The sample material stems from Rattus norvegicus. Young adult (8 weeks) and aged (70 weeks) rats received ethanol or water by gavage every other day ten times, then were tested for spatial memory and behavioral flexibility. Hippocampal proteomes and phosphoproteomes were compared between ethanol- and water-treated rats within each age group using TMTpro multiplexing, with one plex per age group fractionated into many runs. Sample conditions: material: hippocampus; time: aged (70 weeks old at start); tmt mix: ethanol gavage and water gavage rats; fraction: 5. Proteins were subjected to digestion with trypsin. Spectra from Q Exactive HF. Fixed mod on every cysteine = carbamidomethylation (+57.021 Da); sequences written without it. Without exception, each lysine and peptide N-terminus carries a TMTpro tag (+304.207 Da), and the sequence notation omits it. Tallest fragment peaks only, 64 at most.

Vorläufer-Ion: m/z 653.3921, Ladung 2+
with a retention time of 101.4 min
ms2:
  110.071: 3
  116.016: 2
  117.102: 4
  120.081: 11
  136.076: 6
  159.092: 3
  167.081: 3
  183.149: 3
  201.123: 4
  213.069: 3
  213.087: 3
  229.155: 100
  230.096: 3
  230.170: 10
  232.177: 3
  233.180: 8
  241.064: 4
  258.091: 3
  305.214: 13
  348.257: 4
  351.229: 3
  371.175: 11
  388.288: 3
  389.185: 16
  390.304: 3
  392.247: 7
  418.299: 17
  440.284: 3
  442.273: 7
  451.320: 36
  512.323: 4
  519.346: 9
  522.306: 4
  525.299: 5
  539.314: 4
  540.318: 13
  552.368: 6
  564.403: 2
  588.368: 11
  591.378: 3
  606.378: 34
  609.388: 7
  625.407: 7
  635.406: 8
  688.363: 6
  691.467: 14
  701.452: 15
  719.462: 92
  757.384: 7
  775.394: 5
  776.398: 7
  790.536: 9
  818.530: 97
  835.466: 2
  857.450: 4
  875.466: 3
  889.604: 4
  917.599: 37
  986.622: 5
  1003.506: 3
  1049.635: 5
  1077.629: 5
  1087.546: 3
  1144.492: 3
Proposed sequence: LTSLVVCPL
Confidence: 0.99
Also possible: none
Intensity explained: 67%
Bonds covered: 7 of 8
Order not shown by the fragments: P8-L9
Assignments: 229.155 (y2) | 389.185 (y3) | 418.299 (b1) | 519.346 (b2) | 606.378 (b3) | 719.462 (b4) | 818.530 (b5) | 917.599 (b6) | 1077.629 (b7) | 371.175 (y3-H2O) | 588.368 (b3-H2O) | 701.452 (b4-H2O) | 390.304 (a1) | 691.467 (a4) | 790.536 (a5) | 889.604 (a6) | 1049.635 (a7) | 201.123 (internal-SL) | 230.096 (internal-CP-CO) | 258.091 (internal-CP) | 305.214 (intact tag)